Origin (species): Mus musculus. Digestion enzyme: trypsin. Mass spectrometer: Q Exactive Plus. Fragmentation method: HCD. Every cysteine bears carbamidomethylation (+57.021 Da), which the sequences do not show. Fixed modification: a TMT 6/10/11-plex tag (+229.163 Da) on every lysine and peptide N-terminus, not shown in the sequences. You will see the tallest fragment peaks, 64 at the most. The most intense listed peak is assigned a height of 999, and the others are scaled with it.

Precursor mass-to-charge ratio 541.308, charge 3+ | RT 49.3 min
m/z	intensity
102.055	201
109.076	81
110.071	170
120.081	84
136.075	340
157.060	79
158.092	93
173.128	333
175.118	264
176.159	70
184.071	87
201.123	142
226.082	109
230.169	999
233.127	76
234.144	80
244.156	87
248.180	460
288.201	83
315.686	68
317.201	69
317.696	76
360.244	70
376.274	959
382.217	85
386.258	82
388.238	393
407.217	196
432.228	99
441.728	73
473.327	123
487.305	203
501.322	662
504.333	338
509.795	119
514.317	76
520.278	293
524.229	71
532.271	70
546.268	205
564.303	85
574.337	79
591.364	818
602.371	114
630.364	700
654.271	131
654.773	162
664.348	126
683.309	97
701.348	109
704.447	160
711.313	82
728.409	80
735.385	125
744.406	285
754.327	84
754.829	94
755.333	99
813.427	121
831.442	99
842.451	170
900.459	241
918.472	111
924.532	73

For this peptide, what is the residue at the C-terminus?
K, lysine.

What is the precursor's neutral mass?
Neutral mass = 3 × (m/z − 1.00728) = 1620.902 Da.

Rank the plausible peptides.
  SALENSSLSQK (0.99)

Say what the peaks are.
376.274 [y1], 504.333 [y2], 591.364 [y3], 704.447 [y4], 317.201 [b1], 388.238 [b2], 501.322 [b3], 630.364 [b4], 744.406 [b5], 831.442 [b6], 918.472 [b7], 487.305 [y2-NH3], 244.156 [y2-NH3++], 574.337 [y3-NH3], 813.427 [b6-H2O], 900.459 [b7-H2O], 360.244 [a2], 473.327 [a3], 602.371 [a4], 173.128 [int SL-CO], 201.123 [int SL], 102.055 [imm. E], 230.169 [whole tag]

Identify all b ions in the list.
b1, b2, b3, b4, b5, b6 and b7.

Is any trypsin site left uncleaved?
None.

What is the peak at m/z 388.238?
For m/z 388.238, the assignment is b2: the first 2 residues (SA), charge 1+.